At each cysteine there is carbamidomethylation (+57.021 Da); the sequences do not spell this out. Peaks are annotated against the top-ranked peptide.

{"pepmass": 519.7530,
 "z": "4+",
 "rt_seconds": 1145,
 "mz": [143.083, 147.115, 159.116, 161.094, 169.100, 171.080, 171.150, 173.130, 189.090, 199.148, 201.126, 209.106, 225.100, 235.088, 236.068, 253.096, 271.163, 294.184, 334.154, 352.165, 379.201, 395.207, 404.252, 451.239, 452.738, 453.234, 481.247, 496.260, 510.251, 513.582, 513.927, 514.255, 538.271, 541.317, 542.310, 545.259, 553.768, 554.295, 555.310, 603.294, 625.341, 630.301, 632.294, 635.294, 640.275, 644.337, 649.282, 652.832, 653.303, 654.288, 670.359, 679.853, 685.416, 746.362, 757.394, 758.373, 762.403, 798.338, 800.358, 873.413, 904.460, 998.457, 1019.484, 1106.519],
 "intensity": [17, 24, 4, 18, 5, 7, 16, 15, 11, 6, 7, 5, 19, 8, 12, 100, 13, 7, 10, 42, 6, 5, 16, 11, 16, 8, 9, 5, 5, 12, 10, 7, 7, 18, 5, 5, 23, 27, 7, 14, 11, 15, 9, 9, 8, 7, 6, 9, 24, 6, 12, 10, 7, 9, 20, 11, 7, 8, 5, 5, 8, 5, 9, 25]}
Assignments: 147.115 -> y1, 161.094 -> a2, 171.080 -> b2-H2O, 189.090 -> b2, 294.184 -> y2, 496.260 -> y8++, 625.341 -> y5, 649.282 -> b13-NH3++, 762.403 -> y6
Possible identities:
- STSSSCHAPAVTQHAPYFK [90%]
Modified residues: only the fixed ones; Monoisotopic mass: 2074.9531 Da; Backbone bonds with an ion: 6 of 18; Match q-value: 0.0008; Protein: Thioredoxin-dependent peroxide reductase, mitochondrial (PRDX3, P30048); Protein positions: 55-73; Cleavage: one end was not made by the enzyme; Order taken from the database: S1-T2, S3-V11, T12-Q13, A15-Y17

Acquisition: The biological material was derived from Homo sapiens. Experimental condition: strain: HK-2; material: cells. enzyme=trypsin. Mass spectrometer Q Exactive, fragmentation HCD.